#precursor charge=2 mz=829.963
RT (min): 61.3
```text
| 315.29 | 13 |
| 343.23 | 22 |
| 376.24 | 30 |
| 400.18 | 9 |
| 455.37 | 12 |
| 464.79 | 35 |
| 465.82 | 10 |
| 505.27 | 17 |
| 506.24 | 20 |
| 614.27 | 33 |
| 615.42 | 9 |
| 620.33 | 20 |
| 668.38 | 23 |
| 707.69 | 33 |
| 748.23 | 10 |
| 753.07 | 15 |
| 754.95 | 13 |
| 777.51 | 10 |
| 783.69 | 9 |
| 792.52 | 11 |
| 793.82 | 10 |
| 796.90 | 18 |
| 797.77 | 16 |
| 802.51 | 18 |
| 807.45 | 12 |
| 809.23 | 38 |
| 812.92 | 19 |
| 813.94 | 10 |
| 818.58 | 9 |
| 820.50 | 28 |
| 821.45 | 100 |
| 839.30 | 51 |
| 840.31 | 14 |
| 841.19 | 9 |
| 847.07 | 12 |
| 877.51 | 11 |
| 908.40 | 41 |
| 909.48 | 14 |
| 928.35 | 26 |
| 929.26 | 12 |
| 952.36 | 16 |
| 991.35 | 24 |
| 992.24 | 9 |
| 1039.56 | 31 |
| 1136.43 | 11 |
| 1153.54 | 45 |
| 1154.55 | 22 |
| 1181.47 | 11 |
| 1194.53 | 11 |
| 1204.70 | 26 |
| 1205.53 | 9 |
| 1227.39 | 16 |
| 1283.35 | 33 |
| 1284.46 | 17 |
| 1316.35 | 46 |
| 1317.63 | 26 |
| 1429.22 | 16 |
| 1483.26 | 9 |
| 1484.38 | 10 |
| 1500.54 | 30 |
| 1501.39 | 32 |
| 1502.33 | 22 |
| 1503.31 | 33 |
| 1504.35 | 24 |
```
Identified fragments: 315.29 [a1+], 343.23 [b1+], 376.24 [y1+], 505.27 [y2+], 506.24 [b2+], 620.33 [b3+], 668.38 [y3+], 802.51 [b5-H2O+], 820.50 [b5+], 839.30 [y5+], 840.31 [y5+ isotope], 877.51 [b6+], 952.36 [y6+], 991.35 [b7+], 992.24 [b7+ isotope], 1039.56 [y7+], 1136.43 [b8-H2O+ or y8-NH3+], 1153.54 [y8+], 1283.35 [b9+], 1284.46 [b9+ isotope], 1316.35 [y9+]
Best match: [TMT6plex]-LYNSIGNYEK[TMT6plex] - 0.99
Modified residues: a TMT 6/10/11-plex tag on the N-terminus and a TMT 6/10/11-plex tag on K10
Theoretical neutral mass: 1657.9081 Da
Explained intensity: 37%

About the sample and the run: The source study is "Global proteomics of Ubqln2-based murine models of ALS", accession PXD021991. The study covers Homo sapiens and Mus musculus. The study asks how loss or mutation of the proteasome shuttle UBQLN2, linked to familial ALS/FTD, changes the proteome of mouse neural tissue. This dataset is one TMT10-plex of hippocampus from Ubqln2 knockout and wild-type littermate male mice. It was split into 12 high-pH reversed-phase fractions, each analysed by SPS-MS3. Experimental condition: material: hippocampus; tmt channels: Ubqln2 knockout and wild type littermates mixed; method: TMT10-plex SPS-MS3, Orbitrap Fusion; fraction: 1. The protein sample was treated with trypsin for digestion. Fragmentation was done with CID. Low-resolution MS/MS; allow 0.5 m/z on fragment masses.